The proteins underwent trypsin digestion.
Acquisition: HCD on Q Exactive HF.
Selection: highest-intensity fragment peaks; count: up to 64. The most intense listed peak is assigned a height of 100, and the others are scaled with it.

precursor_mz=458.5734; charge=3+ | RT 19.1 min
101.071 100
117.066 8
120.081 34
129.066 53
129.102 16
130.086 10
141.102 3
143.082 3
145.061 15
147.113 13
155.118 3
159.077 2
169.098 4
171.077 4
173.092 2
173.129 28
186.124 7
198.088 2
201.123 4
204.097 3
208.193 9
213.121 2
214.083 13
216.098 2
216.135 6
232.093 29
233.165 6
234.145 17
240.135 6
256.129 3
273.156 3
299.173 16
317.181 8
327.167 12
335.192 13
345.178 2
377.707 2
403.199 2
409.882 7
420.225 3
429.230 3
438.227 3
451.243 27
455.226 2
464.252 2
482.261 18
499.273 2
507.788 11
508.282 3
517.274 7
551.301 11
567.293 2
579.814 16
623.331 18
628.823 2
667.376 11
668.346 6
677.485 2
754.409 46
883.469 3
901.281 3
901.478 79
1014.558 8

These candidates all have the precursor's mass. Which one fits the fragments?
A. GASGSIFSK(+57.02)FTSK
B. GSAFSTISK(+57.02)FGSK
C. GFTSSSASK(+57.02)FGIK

Candidate A, GASGSIFSK(+57.02)FTSK. Count of matched b and y ions: 16 for A, 6 for B and 1 for C.

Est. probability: 90%
Fragment assignments:
y1: 147.11
y2: 234.15
y3: 335.19
y4: 482.26
y5: 667.38
y6: 754.41
y6^2: 377.71
y7: 901.48
y7^2: 451.24
y8: 1014.56
y8^2: 507.79
y9^2: 551.30
y10^2: 579.81
y11^2: 623.33
b2: 129.07
b3: 216.10
y1-H2O: 129.10
y1-NH3: 130.09
y2-H2O: 216.14
y3-H2O: 317.18
y4-H2O: 464.25
y7-H2O: 883.47
y8-NH3^2: 499.27
b3-H2O: 198.09
b6-H2O: 455.23
a2: 101.07
int. SG-CO: 117.07
int. SG: 145.06
int. AS: 159.08
int. SI-CO: 173.13
int. SI: 201.12
int. SGS-H2O: 214.08
int. SGS: 232.09
int. SK(+57.02): 273.16
int. SGSI: 345.18
int. FSK(+57.02): 420.23
int. FSK(+57.02)F: 567.29
immonium F: 120.08